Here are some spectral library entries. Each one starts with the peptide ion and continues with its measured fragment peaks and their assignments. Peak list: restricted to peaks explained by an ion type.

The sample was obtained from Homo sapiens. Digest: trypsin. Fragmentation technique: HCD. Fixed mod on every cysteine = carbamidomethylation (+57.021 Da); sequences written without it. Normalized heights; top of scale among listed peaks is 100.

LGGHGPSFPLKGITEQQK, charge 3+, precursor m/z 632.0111
1141.67 [4] <y10> | 1044.61 [3] <y9> | 963.50 [5] <b10> | 931.52 [13] <y8> | 803.43 [27] <y7> |
753.37 [25] <b8> | 746.40 [4] <y6> | 606.30 [4] <b7> | 556.31 [5] <y15+++> | 422.21 [9] <b5> |
403.23 [3] <y3> | 386.21 [4] <y3-NH3> | 385.22 [4] <y3-H2O> | 365.19 [7] <b4> | 337.20 [13] <a4> |
309.13 [3] <internal-GGHG> | 275.17 [7] <y2> | 258.15 [4] <y2-NH3> | 257.16 [4] <y2-H2O> | 252.11 [3] <internal-GGH> |
242.11 [4] <internal-GPS> | 228.14 [10] <b3> | 200.14 [24] <a3> | 171.11 [12] <b2> | 147.11 [25] <y1> |
143.12 [9] <a2> | 130.09 [17] <y1-NH3> | 129.10 [100] <y1-H2O> | 120.08 [57] <immonium F> | 110.07 [28] <immonium H> |
102.06 [8] <immonium E> | 101.07 [15] <immonium Q>
Match confidence: 99%

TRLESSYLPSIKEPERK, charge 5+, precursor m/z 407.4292
986.57 [6] <y8> | 786.45 [24] <y6> | 674.35 [26] <b6> | 658.36 [34] <y5> | 656.33 [9] <b6-H2O> |
598.86 [15] <y10++> | 590.35 [6] <y10-NH3++> | 587.31 [6] <b5> | 569.30 [8] <b5-H2O> | 542.31 [100] <y9++> |
533.81 [8] <y9-NH3++> | 533.31 [5] <y9-H2O++> | 529.31 [41] <y4> | 500.29 [28] <b4> | 493.79 [22] <y8++> |
472.29 [8] <a4> | 426.27 [5] <internal-PSIK> | 393.73 [5] <y6++> | 371.24 [20] <b3> | 361.88 [24] <y9+++> |
343.25 [5] <a3> | 298.18 [6] <internal-LPS> | 280.17 [7] <internal-LPS-H2O> | 258.16 [31] <b2> | 251.10 [7] <internal-SY> |
242.19 [5] <internal-IK> | 241.13 [32] <b2-NH3> | 223.11 [25] <internal-SY-CO> | 185.09 [8] <internal-PS> | 175.07 [3] <internal-SS> |
167.08 [6] <internal-PS-H2O> | 157.10 [4] <internal-PS-CO> | 147.11 [5] <y1> | 147.08 [3] <internal-SS-CO> | 143.60 [3] <y2-NH3++> |
136.08 [70] <immonium Y> | 129.10 [31] <y1-H2O> | 112.09 [3] <immonium R-NH3>
Match confidence: 99%

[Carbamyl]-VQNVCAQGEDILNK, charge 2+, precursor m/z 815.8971
1147.54 [44] <y10> | 987.51 [19] <y9> | 788.41 [44] <y7> | 487.33 [10] <y4> | 484.25 [17] <b4> |
415.18 [12] <internal-GEDI> | 385.18 [72] <b3> | 374.24 [44] <y3> | 360.13 [18] <internal-CAQ> | 342.18 [54] <internal-QNV> |
302.10 [11] <internal-GED> | 271.14 [61] <b2> | 261.15 [67] <y2> | 243.15 [8] <a2> | 147.11 [36] <y1> |
143.08 [44] <b1> | 133.04 [11] <immonium C(cam)> | 130.09 [11] <y1-NH3> | 129.10 [100] <y1-H2O> | 115.09 [20] <a1>
Match confidence: 99%